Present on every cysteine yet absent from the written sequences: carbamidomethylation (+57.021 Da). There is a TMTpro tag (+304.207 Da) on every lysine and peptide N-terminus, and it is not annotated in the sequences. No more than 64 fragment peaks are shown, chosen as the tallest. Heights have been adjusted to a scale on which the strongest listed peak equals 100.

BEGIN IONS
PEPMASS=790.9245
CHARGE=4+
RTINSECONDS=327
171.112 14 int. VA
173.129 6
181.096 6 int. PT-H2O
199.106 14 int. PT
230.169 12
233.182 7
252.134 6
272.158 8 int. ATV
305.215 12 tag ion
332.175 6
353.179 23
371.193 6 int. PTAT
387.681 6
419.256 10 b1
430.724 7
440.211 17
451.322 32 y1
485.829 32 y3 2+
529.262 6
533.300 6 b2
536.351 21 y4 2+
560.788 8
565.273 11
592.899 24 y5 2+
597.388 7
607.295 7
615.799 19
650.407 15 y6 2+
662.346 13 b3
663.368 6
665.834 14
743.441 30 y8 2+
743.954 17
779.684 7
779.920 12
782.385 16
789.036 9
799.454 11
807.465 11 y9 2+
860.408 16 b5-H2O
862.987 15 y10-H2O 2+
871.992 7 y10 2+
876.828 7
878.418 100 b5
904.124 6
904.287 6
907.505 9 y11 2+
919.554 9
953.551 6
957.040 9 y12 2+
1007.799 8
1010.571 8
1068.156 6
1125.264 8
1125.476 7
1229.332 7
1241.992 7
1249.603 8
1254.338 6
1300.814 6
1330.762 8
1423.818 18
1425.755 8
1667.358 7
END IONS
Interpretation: NNEESPTATVAEQGEDITSKK
Match probability: 99%
Modified residues: only the fixed ones
Monoisotopic mass: 3159.6717 Da
Precursor error: -0.9 ppm
Explained intensity: 52%
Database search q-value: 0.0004
Measured neutral mass: 3159.669 Da
Order not shown by the fragments: E4-S5, P6-T9, G14-E15, S19-K20

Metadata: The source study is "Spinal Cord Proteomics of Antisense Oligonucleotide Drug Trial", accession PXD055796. The biological source of the sample is Homo sapiens. Conditions of this sample: run type: fraction series; material: spinal cord tissue; extract: high-pH reversed-phase peptide fraction; fraction: 57. Digestion enzyme: trypsin. Spectra were recorded on Orbitrap Astral using HCD fragmentation.